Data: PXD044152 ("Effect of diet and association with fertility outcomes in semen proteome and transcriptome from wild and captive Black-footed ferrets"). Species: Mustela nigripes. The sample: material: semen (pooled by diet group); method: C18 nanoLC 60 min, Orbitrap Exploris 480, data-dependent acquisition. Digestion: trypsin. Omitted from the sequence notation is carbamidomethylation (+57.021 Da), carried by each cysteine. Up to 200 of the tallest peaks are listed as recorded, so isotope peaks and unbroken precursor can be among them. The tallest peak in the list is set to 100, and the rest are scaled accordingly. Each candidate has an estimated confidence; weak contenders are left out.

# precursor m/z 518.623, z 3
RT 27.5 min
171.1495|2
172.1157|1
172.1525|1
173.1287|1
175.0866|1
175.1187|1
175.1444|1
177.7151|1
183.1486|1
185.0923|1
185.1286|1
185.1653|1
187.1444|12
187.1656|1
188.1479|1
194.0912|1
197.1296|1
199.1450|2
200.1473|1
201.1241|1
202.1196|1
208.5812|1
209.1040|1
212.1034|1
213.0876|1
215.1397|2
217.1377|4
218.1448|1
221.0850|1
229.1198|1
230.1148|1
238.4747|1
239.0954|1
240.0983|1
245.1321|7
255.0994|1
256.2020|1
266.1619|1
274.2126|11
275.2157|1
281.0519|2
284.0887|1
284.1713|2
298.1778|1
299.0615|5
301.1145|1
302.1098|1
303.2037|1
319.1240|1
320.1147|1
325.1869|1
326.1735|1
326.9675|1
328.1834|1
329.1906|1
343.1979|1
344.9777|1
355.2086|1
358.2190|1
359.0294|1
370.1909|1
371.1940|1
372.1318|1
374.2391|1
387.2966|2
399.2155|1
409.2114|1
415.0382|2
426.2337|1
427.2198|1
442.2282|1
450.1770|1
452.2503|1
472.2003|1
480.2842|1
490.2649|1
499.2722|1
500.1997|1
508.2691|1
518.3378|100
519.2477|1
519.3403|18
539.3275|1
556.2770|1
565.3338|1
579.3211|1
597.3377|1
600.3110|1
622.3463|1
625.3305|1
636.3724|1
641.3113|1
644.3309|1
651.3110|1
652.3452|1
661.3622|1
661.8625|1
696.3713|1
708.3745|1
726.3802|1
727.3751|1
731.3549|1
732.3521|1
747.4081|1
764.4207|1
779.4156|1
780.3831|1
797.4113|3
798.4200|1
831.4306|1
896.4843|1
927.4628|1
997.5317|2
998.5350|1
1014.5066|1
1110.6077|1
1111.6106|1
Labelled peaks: 187.1444 a2, 188.1479 a2 13C, 197.1296 b2-H2O, 215.1397 b2, 266.1619 y2-H2O, 284.1713 y2, 325.1869 b3-H2O, 326.1735 b3-NH3, 343.1979 b3, 355.2086 y3, 399.2155 y7^2, 426.2337 b4-H2O, 427.2198 b4-NH3, 490.2649 y9-H2O^2, 499.2722 y9^2, 539.3275 b5-H2O, 579.3211 y5-H2O, 597.3377 y5, 661.3622 y12-H2O^2, 661.8625 y12-H2O^2 13C, 708.3745 y6-H2O, 726.3802 y6, 779.4156 y7-H2O, 780.3831 y7-NH3, 797.4113 y7, 798.4200 y7 13C, 896.4843 y8, 997.5317 y9, 998.5350 y9 13C, 1110.6077 y10, 1111.6106 y10 13C
Match: TIQTITVAEEIAHK (99%)
Elemental formula: C68H116N18O23
Calculated monoisotopic mass: 1552.8461 Da
Order taken from the database: T1-I2, E10-I11, H13-K14